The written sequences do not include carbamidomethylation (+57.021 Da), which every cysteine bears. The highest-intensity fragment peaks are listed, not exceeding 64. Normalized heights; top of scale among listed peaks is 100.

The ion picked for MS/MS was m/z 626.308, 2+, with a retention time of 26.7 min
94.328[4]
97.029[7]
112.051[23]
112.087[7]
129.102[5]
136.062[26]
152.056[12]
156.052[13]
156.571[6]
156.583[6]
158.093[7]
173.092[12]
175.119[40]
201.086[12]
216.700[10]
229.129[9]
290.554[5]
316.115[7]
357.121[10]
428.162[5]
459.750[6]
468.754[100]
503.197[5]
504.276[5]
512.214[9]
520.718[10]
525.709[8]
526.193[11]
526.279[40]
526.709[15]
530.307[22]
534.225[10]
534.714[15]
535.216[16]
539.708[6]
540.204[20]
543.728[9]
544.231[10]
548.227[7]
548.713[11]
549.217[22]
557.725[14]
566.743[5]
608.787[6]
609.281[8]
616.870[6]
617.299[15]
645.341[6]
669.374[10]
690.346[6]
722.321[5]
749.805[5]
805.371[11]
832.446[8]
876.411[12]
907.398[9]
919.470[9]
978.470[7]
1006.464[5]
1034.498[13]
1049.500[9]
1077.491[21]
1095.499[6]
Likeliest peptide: AEDSYRGQVAR, 99%
Mods: none
Chemical formula: C51H82N18O19
Theoretical neutral mass: 1250.6004 Da
Cleavages seen: 6 of 10
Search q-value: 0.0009
From protein: Putative tetratricopeptide repeat domain protein (PBR_1916, D8DZ11)
Position in protein: 182-192
Measured neutral mass: 1250.601 Da
Residues whose order the peaks leave open: A1-E2, S4-R6, G7-Q8
Peak identities: 112.087 R-NH3 immonium | 158.093 y1-NH3 | 173.092 a2 | 175.119 y1 | 201.086 b2 | 229.129 y2-NH3 | 316.115 b3 | 459.750 y8-H2O²⁺ | 468.754 y8²⁺ | 530.307 y5 | 617.299 precursor-H2O²⁺ | 669.374 y6-NH3 | 722.321 b6 | 832.446 y7-NH3 | 907.398 b8 | 919.470 y8-NH3 | 978.470 a9 | 1006.464 b9 | 1034.498 y9-NH3 | 1049.500 a10 | 1077.491 b10

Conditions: Species sampled: Segatella baroniae B14. Proteolysis: trypsin. The measurements used Q Exactive HF as the mass spectrometer and HCD for fragmentation.